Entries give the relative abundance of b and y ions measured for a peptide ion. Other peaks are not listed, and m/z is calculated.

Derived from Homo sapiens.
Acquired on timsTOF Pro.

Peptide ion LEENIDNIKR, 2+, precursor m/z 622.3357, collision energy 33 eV
(243.134, 367) [b2]
(303.214, 195) [y2]
(372.177, 122) [b3]
(416.298, 356) [y3]
(486.219, 259) [b4]
(530.341, 324) [y4]
(599.304, 277) [b5]
(645.368, 1000) [y5]
(714.330, 54) [b6]
(758.452, 281) [y6]
(828.373, 138) [b7]
(872.495, 361) [y7]
(1001.537, 392) [y8]
(1130.580, 136) [y9]

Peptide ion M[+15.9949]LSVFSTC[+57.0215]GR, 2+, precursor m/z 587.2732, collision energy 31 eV
(261.127, 478) [b2]
(348.159, 1000) [b3]
(580.251, 504) [y5]
(727.319, 541) [y6]
(826.388, 567) [y7]
(913.420, 910) [y8]

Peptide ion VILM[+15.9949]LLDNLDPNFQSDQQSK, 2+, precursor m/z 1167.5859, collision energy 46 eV
(213.160, 415) [b2]
(326.244, 81) [b3]
(362.203, 285) [y3]
(473.279, 1000) [b4]
(490.262, 837) [y4]
(586.363, 902) [b5]
(605.289, 455) [y5]
(692.321, 439) [y6]
(699.447, 846) [b6]
(814.474, 171) [b7]
(820.380, 512) [y7]
(928.517, 285) [b8]
(967.448, 447) [y8]
(1041.601, 521) [b9]
(1081.491, 203) [y9]
(1156.628, 521) [b10]
(1178.544, 829) [y10]
(1293.571, 415) [y11]
(1406.655, 138) [y12]
(1520.698, 252) [y13]
(1635.724, 285) [y14]

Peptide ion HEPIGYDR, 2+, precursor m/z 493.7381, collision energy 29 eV
(267.109, 150) [b2]
(290.146, 268) [y2]
(477.246, 43) [b4]
(510.231, 324) [y4]
(623.315, 49) [y5]
(697.330, 24) [b6]
(720.367, 1000) [y6]
(849.410, 92) [y7]

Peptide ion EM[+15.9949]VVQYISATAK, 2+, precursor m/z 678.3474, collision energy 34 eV
(277.085, 226) [b2]
(319.198, 278) [y3]
(376.154, 322) [b3]
(390.235, 322) [y4]
(475.222, 330) [b4]
(477.267, 270) [y5]
(590.351, 1000) [y6]
(753.414, 596) [y7]
(766.344, 196) [b6]
(881.473, 708) [y8]
(966.460, 183) [b8]
(980.541, 100) [y9]
(1079.609, 574) [y10]

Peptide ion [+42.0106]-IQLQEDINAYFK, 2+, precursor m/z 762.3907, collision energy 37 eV
(284.160, 1000) [b2]
(397.245, 726) [b3]
(525.303, 891) [b4]
(996.500, 294) [b8]
(999.478, 384) [y8]
(1127.537, 336) [y9]
(1240.621, 164) [y10]

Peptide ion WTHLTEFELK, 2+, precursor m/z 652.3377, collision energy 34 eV
(260.197, 421) [y2]
(425.193, 171) [b3]
(536.308, 357) [y4]
(639.325, 371) [b5]
(665.350, 279) [y5]
(766.398, 1000) [y6]
(768.367, 186) [b6]
(879.482, 286) [y7]
(915.436, 100) [b7]
(1016.541, 486) [y8]
(1044.479, 286) [b8]
(1117.589, 357) [y9]